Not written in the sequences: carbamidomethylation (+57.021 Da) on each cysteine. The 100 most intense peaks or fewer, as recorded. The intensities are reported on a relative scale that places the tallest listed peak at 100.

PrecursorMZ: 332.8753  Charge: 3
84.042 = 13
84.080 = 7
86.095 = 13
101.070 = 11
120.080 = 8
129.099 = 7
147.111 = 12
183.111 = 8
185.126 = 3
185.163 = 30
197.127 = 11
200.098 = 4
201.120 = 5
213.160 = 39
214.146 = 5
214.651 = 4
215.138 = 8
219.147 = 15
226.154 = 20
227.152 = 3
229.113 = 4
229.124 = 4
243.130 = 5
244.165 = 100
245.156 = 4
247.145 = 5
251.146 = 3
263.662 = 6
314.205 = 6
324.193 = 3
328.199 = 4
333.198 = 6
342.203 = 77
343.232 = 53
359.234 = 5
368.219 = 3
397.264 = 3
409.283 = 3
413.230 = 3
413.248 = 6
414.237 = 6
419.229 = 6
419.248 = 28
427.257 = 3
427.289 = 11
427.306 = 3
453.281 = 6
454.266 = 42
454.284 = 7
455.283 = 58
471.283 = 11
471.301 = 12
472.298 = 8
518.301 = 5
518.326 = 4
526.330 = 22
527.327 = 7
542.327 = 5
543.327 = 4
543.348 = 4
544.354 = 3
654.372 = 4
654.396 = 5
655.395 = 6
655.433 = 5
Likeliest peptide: LVEIAQVPK [0.99]
Modifications: none
Calculated monoisotopic mass: 995.6015 Da
Intensity explained: 67%
Bond coverage: 7 of 8
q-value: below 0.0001
Neutral mass: 995.604 Da
Residues whose order the peaks leave open: L1-V2
Matched peaks: 244.165 y2, 342.203 b3, 455.283 b4, 343.232 y3, 454.266 y4-NH3, 213.160 b2, 185.163 a2, 526.330 b5, 226.154 y2-H2O, 86.095 immonium L/I, 471.301 y4, 147.111 y1, 101.070 immonium Q, 427.289 a4, 197.127 internal VP, 84.080 immonium K-NH3, 453.281 y4-H2O, 314.205 a3, 542.327 y5, 654.372 b6, 324.193 b3-H2O

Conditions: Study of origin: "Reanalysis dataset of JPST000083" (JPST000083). Derived from Homo sapiens. Protease: trypsin. The mass spectrometer was TripleTOF 5600.